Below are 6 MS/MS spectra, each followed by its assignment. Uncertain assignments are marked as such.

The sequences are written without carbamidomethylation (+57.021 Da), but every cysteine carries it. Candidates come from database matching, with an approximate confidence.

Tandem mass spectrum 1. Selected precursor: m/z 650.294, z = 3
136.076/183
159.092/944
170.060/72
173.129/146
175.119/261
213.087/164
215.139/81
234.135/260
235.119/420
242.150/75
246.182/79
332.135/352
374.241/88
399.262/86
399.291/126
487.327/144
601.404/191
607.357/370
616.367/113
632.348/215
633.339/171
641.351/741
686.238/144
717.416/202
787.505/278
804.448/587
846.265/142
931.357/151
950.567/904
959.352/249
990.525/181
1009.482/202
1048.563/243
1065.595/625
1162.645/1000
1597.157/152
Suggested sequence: WSDHCCLWSTEIQVK (99%)
Modifications: only the fixed ones
Chemical formula: C85H125N23O26S2
Bonds covered: 9 of 14
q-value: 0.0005
Source protein: Uromodulin (Umod, P27590)
Residues: 254-268
Measured neutral mass: 1947.860 Da
Annotation: imm W at 159.09, y7 at 804.45, b7 at 959.35, y6 at 717.42, y8 at 990.53, a7 at 931.36, b5 at 686.24, y4 at 487.33, b6 at 846.27, y5 at 616.37, y3 at 374.24, y2 at 246.18

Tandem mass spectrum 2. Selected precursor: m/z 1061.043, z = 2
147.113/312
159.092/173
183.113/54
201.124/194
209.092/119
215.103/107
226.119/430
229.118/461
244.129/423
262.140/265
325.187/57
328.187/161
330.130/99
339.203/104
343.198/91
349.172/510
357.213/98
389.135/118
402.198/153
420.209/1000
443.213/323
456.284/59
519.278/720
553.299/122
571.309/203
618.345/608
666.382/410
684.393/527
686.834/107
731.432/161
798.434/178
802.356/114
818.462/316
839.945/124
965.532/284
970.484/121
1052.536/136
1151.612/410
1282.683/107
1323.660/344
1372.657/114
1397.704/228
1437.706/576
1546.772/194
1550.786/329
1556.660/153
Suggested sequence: LDVDKLNGDWFSIVVASDK (99%)
Modifications: none
Chemical formula: C96H149N23O31
Bonds covered: 16 of 18
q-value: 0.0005
Measured neutral mass: 2120.071 Da
Annotation: y4 at 420.21, y5 at 519.28, y6 at 618.35, y13 at 1437.71, b6 at 684.39, y3 at 349.17, b2 at 229.12, y2-H2O at 244.13, y10 at 1151.61, b6-H2O at 666.38, y12 at 1323.66, y14 at 1550.79, b4 at 443.21, y8 at 818.46, y1 at 147.11, y9 at 965.53, y2 at 262.14, b5 at 571.31, a2 at 201.12, b7 at 798.43, imm W at 159.09, b3 at 328.19, y7 at 731.43, y4-H2O at 402.20, parent-NH3++ at 1052.54, y15++ at 839.95, b5-H2O at 553.30, b9 at 970.48, b12-H2O at 1372.66, internal DV at 215.10, b12-H2O++ at 686.83, internal DVD at 330.13, internal DKL at 357.21, internal VDK at 343.20, internal VDKL at 456.28

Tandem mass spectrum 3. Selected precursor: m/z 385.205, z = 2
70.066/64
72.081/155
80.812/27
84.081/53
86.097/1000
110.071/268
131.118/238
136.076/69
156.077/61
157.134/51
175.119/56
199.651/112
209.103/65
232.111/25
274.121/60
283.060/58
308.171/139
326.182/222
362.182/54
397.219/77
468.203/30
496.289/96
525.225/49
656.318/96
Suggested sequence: LCVAHGI (98%)
Modifications: only the fixed ones
Chemical formula: C33H56N10O9S
Bonds covered: 4 of 6
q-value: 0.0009
Measured neutral mass: 768.395 Da
Annotation: imm L/I at 86.10, imm H at 110.07, y3 at 326.18, imm V at 72.08, y3-H2O at 308.17, y5 at 496.29, y6 at 656.32, y4 at 397.22, internal AH at 209.10, b2 at 274.12, internal CVAH at 468.20

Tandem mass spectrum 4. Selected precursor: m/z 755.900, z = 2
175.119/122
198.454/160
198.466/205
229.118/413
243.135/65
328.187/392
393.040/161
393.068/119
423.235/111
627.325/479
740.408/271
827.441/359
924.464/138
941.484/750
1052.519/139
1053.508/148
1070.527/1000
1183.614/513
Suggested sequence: IDVLENSLGFTFR (99%)
Modifications: none
Chemical formula: C69H107N17O21
Bonds covered: 8 of 12
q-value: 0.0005
Source protein: Alpha-2u globulin (Obp3, Q63213)
Residues: 64-76
Measured neutral mass: 1509.785 Da
Annotation: y9 at 1070.53, y10 at 1183.61, y5 at 627.33, b2 at 229.12, b3 at 328.19, y7 at 827.44, y6 at 740.41, y9-NH3 at 1053.51, y9-H2O at 1052.52, b9-NH3 at 924.46, y1 at 175.12, y3 at 423.24, internal LE at 243.14

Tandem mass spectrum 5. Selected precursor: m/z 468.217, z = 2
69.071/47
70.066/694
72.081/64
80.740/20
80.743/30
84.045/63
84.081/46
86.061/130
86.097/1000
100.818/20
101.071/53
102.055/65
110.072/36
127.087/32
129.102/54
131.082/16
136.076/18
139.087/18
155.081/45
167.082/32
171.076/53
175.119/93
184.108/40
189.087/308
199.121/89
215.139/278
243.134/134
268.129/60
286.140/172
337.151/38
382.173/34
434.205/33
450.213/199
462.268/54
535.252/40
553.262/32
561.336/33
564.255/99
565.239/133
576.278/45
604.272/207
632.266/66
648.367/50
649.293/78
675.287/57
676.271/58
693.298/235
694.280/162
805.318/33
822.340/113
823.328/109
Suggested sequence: IEENGSMR (70%) or IEQN[Deamidated]GSMR (15%)
Measured neutral mass: 934.419 Da
Annotation for the leading candidate: imm L/I at 86.10, a2 at 215.14, y6 at 693.30, y4 at 450.21, b2 at 243.13, y7 at 822.34, y5 at 564.26, y1 at 175.12, imm E at 102.06, imm E-H2O at 84.05, y6-NH3 at 676.27, y6-H2O at 675.29, y7-NH3 at 805.32

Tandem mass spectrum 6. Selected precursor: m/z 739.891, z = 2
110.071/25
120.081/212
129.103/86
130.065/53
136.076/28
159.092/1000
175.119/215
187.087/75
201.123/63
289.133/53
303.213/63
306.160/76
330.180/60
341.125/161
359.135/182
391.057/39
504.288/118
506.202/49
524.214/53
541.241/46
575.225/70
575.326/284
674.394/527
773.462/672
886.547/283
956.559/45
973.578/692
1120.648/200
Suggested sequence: GDWFSIVVASNKR (99%)
Modifications: none
Chemical formula: C67H103N19O19
Bonds covered: 9 of 12
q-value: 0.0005
Measured neutral mass: 1477.767 Da
Annotation: imm W at 159.09, y9 at 973.58, y7 at 773.46, y6 at 674.39, y5 at 575.33, y8 at 886.55, y1 at 175.12, imm F at 120.08, y10 at 1120.65, b3 at 359.14, b3-H2O at 341.13, y4 at 504.29, b5-H2O at 575.23, y2 at 303.21, internal SI at 201.12, internal SNK at 330.18, b4 at 506.20, y9-NH3 at 956.56

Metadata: The sample was sourced from Rattus norvegicus. Peptides were produced with trypsin as the protease.